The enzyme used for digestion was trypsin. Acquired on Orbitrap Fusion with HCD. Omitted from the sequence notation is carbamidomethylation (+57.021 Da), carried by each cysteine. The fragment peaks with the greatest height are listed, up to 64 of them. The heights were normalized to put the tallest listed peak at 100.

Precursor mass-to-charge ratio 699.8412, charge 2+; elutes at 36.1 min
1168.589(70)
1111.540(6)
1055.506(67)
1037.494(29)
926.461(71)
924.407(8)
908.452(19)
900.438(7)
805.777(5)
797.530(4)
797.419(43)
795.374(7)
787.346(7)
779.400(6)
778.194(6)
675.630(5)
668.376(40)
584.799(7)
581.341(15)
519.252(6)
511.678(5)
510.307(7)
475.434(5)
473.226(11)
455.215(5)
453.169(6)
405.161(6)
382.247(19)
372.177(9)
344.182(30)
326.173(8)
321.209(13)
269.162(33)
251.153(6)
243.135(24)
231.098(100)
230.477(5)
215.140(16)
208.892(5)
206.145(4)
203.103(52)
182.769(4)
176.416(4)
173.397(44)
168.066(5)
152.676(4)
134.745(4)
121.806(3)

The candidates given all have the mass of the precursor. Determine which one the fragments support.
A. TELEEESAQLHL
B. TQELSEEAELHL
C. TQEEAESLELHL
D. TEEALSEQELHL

A.

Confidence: confident
Interpreted peaks: 269.162 [y2+] | 382.247 [y3+] | 510.307 [y4+] | 581.341 [y5+] | 668.376 [y6+] | 797.419 [y7+] | 926.461 [y8+] | 1055.506 [y9+] | 1168.589 [y10+] | 584.799 [y10++] | 231.098 [b2+] | 344.182 [b3+] | 473.226 [b4+] | 251.153 [y2-H2O+] | 908.452 [y8-H2O+] | 1037.494 [y9-H2O+] | 519.252 [y9-H2O++] | 326.173 [b3-H2O+] | 455.215 [b4-H2O+] | 203.103 [a2+] | 215.140 [internal EL-CO] | 243.135 [internal EL] | 372.177 [internal ELE]